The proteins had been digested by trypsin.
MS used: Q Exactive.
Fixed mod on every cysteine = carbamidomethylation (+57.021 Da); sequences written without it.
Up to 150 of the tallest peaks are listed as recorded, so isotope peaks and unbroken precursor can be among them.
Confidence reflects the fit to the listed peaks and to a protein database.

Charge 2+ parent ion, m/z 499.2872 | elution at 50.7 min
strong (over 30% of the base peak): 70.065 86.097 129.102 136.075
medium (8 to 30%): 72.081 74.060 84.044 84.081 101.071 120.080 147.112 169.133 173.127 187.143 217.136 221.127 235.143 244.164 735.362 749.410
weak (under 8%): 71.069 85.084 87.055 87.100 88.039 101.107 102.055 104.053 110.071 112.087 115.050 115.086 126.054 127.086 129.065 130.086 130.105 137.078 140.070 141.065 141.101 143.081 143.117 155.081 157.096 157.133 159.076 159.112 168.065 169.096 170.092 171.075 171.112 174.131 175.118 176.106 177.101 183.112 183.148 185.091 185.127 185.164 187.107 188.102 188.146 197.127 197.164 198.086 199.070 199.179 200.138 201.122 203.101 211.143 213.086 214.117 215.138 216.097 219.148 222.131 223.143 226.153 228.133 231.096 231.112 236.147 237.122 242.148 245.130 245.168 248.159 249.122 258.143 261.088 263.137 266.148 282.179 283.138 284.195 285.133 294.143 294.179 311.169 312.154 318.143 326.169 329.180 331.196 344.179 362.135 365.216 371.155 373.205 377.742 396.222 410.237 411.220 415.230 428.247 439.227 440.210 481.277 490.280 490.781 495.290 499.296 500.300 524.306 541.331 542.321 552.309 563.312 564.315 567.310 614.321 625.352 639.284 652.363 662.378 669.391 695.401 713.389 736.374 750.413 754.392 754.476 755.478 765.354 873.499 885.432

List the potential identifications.
QSLQLPSPK
Assignment confidence: confident, 99%

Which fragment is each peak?
imm L/I = 86.097 | imm P = 70.065 | y1-H2O = 129.102 | imm K-NH3 = 84.081 | a1 = 101.071 | y1 = 147.112 | y2 = 244.164 | imm Q-NH3 = 84.044 | y1-NH3 = 130.086 | p-H2O²⁺ = 490.280 | y4 = 428.247 | imm L/I isotope = 87.100 | y5 = 541.331 | y4-NH3 = 411.220 | y2-H2O = 226.153 | p-H2O²⁺ isotope = 490.781 | y4-H2O = 410.237 | b2-H2O = 198.086 | b3 = 329.180 | b5-H2O = 552.309 | y3 = 331.196 | imm K = 101.107 | b4-H2O = 439.227 | y5-NH3 = 524.306 | b3-NH3 = 312.154 | y6-NH3 = 652.363 | b2 = 216.097 | y1-H2O isotope = 130.105 | b4-NH3 = 440.210 | y6 = 669.391 | imm K-NH3 isotope = 85.084 | a2 = 188.102 | y2 isotope = 245.168 | b3-H2O = 311.169 | imm P isotope = 71.069 | b2-NH3 = 199.070
Apparently also in the isolation window: TEIAPIATSKLPEK, 3+, precursor 499.96. Ions: b2 = 231.096 | b3 = 344.179 | y3 = 373.205 | b6 = 625.352 | y8 = 873.499